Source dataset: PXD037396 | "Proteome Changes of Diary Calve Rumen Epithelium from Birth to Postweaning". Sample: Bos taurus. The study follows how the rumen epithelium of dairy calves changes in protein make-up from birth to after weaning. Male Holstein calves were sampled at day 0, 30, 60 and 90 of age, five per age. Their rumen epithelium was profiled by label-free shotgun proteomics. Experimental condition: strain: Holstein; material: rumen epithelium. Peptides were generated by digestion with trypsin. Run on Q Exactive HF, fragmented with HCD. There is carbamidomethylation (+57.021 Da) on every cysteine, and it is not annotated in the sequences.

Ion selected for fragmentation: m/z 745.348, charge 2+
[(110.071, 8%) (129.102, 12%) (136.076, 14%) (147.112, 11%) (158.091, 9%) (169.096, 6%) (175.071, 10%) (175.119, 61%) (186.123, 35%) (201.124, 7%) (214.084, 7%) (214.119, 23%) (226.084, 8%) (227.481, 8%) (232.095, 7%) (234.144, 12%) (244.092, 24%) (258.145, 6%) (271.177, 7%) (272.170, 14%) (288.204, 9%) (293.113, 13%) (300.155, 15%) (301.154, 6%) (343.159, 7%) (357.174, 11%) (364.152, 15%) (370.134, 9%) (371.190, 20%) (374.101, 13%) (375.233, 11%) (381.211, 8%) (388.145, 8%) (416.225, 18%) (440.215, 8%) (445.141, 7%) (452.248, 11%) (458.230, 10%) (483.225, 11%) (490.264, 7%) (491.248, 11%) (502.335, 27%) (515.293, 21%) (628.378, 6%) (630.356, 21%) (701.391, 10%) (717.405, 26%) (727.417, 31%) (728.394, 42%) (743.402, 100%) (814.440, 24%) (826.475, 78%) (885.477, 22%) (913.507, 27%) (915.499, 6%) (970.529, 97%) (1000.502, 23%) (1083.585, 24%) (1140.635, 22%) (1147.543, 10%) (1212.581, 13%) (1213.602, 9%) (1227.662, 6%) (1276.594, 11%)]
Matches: {"NVEM(ox)DAAPGVDLSR": "98%"}
Chemical formula: C60H100N18O24S; Calculated monoisotopic mass: 1488.6879 Da; Matched intensity: 30%; Backbone bonds with an ion: 9 of 13; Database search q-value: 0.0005; Precursor neutral mass: 1488.681 Da; Cleavage: one end was not made by the enzyme; Order not shown by the fragments: N1-V2, P8-V10, L12-S13
Peak labels:
[(110.071, 8%)[?] (129.102, 12%)[?] (136.076, 14%)[?] (147.112, 11%)[?] (158.091, 9%)[y1-NH3] (169.096, 6%)[?] (175.071, 10%)[?] (175.119, 61%)[y1] (186.123, 35%)[a2] (201.124, 7%)[?] (214.084, 7%)[?] (214.119, 23%)[b2] (226.084, 8%)[?] (227.481, 8%)[?] (232.095, 7%)[?] (234.144, 12%)[?] (244.092, 24%)[?] (258.145, 6%)[?] (271.177, 7%)[?] (272.170, 14%)[?] (288.204, 9%)[?] (293.113, 13%)[?] (300.155, 15%)[?] (301.154, 6%)[?] (343.159, 7%)[b3] (357.174, 11%)[?] (364.152, 15%)[?] (370.134, 9%)[?] (371.190, 20%)[?] (374.101, 13%)[?] (375.233, 11%)[y3] (381.211, 8%)[?] (388.145, 8%)[?] (416.225, 18%)[?] (440.215, 8%)[?] (445.141, 7%)[?] (452.248, 11%)[?] (458.230, 10%)[?] (483.225, 11%)[?] (490.264, 7%)[y4] (491.248, 11%)[?] (502.335, 27%)[?] (515.293, 21%)[?] (628.378, 6%)[?] (630.356, 21%)[?] (701.391, 10%)[?] (717.405, 26%)[?] (727.417, 31%)[?] (728.394, 42%)[?] (743.402, 100%)[y7] (814.440, 24%)[y8] (826.475, 78%)[?] (885.477, 22%)[y9] (913.507, 27%)[?] (915.499, 6%)[?] (970.529, 97%)[?] (1000.502, 23%)[y10] (1083.585, 24%)[?] (1140.635, 22%)[?] (1147.543, 10%)[y11] (1212.581, 13%)[y12-CH4SO] (1213.602, 9%)[?] (1227.662, 6%)[?] (1276.594, 11%)[y12]]